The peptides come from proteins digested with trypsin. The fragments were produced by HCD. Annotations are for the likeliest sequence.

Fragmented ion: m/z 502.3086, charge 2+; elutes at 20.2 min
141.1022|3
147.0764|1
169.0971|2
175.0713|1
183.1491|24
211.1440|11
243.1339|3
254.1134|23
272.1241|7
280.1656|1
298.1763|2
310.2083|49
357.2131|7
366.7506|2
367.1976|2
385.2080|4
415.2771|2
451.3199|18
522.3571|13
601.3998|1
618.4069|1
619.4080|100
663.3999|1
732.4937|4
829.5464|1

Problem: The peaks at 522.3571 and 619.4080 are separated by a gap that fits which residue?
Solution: Gap: 97.0509 | Match: proline (P) | Residue mass: 97.0528

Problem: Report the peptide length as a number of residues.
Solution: A total of 7 residues.

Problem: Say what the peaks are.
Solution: y1 +K[+304.2071] 451.3199, y2 +A 522.3571, y3 +P 619.4080, y4 +L 732.4937, y4^2 366.7506, y5 +P 829.5464, y5^2 415.2771, b2 +SS 175.0713, b3 +P 272.1241, b4 +L 385.2080, y3-18 601.3998, b3-18 254.1134, b4-18 367.1976, a2 147.0764, a4 357.2131, internal-PA-28 141.1022, internal-PA 169.0971, internal-PL-28 183.1491, internal-PL 211.1440, internal-SPL-18 280.1656, internal-SPL 298.1763

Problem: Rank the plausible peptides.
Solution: SSPLPAK[+304.2071]
Confidence: 0.99
Other candidates: none

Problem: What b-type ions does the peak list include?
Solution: b2, b3 and b4.